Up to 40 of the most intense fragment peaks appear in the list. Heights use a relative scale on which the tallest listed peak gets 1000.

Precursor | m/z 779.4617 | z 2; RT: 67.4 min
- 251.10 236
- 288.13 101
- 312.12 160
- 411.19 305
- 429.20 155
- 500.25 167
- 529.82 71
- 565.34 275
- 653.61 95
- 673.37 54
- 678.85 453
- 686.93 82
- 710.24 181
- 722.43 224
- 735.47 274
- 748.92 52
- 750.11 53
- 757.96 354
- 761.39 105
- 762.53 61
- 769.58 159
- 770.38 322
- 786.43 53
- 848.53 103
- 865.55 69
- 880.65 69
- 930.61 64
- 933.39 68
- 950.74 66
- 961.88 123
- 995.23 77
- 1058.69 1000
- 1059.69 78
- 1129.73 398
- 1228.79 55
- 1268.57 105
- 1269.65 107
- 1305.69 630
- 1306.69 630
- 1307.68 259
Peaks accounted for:
b4-H2O	312.12
b5-H2O	411.19
b5	429.20
b6	500.25
y10²⁺	529.82
y5	565.34
y14²⁺	686.93
b8	710.24
y15²⁺	722.43
y7	735.47
precursor-H2O²⁺	770.38
y8	848.53
b10	880.65
y10	1058.69
y10 isotope	1059.69
y11	1129.73
y12	1228.79
Likeliest peptide: [Carbamyl]-AAGSVAPLLGLPIAHK
Confidence: fairly confident, 85%
Alternatives: other [doubtful, 15%]
Formula: C71H120N20O19
Share of listed intensity explained: 50%
Cleavages seen: 9 of 15
Protein: Glutamyl-tRNA(Gln) amidotransferase subunit A (gatA, A0A1E7YM07)
Organism: Acidithiobacillus caldus
Stretches of unproven order: G3-S4, P7-L8, P12-K16

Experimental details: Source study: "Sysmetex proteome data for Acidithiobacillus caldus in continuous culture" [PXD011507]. Material from Acidithiobacillus caldus was analysed. The sample: strain: DSM 8584; genome: GCF_000175575.2; setting: axenic continuous culture, 38 °C; medium: Mackintosh basal salt medium with 5 mM potassium tetrathionate, pH 2.0. Proteins were cut into peptides with trypsin. Instrument: LTQ Orbitrap Elite, CID. Fragment tolerance: 0.5 m/z.